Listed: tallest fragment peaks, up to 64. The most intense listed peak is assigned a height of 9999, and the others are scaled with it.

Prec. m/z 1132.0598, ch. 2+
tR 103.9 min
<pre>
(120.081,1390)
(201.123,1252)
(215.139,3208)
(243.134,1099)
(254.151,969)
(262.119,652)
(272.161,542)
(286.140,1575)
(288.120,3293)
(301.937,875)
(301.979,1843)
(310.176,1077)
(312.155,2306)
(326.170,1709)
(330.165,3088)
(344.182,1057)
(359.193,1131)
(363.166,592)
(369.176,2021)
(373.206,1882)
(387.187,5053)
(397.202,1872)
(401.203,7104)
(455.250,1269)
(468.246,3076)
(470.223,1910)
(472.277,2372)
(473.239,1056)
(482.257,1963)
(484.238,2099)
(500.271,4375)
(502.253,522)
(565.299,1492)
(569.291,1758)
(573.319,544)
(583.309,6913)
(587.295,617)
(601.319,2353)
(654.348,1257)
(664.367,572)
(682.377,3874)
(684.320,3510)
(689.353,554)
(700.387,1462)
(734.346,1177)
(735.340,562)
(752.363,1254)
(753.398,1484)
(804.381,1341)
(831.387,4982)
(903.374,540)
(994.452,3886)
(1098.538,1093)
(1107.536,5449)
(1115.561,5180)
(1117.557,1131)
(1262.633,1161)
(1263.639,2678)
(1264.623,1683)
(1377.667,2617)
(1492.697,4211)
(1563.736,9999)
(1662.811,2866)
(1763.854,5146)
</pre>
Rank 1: LTDAVTVADNGVLYFTDASYK
How sure: very strong
Mods: none | Precursor error: -0.2 ppm | Backbone bonds with an ion: 14 of 20 | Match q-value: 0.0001 | Protein's organism: Arabidopsis thaliana
What each peak is: [(120.08, "Imm-F"), (201.12, "internal VT"), (215.14, "b2"), (254.15, "internal AVT-H2O"), (272.16, "internal AVT"), (286.14, "internal DAV"), (288.12, "internal TDA"), (310.18, "y2"), (312.16, "b3-H2O"), (330.17, "b3"), (373.21, "a4"), (387.19, "internal TDAV"), (401.20, "b4"), (468.25, "y4"), (472.28, "a5"), (482.26, "b5-H2O"), (500.27, "b5"), (583.31, "b6-H2O"), (601.32, "b6"), (682.38, "b7-H2O"), (684.32, "y6"), (700.39, "b7"), (831.39, "y7"), (994.45, "y8"), (1107.54, "y9"), (1377.67, "y12"), (1492.70, "y13"), (1563.74, "y14"), (1662.81, "y15"), (1763.85, "y16")]

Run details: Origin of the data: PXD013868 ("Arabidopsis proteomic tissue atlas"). Biological source: Arabidopsis thaliana. Peptides were produced with trypsin as the protease. Setup: Q Exactive HF, HCD.